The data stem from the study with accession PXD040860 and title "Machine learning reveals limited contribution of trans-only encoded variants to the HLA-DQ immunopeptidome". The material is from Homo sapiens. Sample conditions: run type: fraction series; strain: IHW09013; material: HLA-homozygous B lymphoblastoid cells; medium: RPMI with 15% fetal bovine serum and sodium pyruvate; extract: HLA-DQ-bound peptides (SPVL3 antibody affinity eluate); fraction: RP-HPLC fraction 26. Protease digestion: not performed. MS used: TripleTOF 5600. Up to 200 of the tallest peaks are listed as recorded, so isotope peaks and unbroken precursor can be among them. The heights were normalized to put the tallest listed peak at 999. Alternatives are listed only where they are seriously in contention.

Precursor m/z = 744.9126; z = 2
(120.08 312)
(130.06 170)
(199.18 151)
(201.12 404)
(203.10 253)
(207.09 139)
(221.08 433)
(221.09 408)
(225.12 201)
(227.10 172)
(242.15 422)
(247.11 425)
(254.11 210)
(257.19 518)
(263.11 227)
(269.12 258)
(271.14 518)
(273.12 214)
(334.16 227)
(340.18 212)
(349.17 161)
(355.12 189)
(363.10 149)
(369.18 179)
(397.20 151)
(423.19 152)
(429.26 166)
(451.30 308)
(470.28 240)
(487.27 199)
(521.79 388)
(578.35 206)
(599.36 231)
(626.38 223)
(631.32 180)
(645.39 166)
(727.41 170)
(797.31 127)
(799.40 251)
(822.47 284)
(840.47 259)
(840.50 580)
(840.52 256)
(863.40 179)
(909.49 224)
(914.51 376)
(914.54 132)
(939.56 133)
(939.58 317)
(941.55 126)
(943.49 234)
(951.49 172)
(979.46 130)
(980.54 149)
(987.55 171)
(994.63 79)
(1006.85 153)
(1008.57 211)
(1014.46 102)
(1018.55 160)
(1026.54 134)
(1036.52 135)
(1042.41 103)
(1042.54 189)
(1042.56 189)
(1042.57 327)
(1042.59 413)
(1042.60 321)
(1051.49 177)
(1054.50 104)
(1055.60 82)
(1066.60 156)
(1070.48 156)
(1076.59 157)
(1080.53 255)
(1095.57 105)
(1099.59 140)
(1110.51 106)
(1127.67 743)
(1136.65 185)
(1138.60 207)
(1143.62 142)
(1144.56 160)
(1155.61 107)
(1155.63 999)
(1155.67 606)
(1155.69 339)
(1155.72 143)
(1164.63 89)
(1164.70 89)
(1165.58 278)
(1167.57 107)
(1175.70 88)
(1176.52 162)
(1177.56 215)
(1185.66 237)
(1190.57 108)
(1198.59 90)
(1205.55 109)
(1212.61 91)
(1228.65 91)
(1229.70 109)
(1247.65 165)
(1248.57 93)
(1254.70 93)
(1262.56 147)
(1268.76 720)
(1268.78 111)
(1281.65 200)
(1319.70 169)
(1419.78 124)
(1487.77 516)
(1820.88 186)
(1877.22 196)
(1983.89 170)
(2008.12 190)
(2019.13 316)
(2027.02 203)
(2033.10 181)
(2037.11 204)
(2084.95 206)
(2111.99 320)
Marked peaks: 221.08 (y2) | 225.12 (b2-NH3) | 242.15 (b2) | 334.16 (y3) | 470.28 (b9++) | 521.79 (b10++) | 578.35 (b11++) | 626.38 (b6) | 631.32 (y6-H2O) | 727.41 (b7) | 822.47 (b8-H2O) | 840.50 (b8) | 939.56 (b9) | 1042.57 (b10) | 1127.67 (a11) | 1138.60 (b11-NH3) | 1155.67 (b11) | 1229.70 (y12-H2O) | 1247.65 (y12) | 1268.76 (b12)
Peptide candidates:
- LQANKATLVCLISD - secure
Modified residues: none
Chemical formula: C64H113N17O21S
Monoisotopic mass: 1487.8018 Da
Share of listed intensity explained: 24%
Backbone bonds with an ion: 8 of 13
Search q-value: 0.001
Neutral mass: 1487.811 Da
Residues the ladder does not order: L1-Q2, A3-A6, S13-D14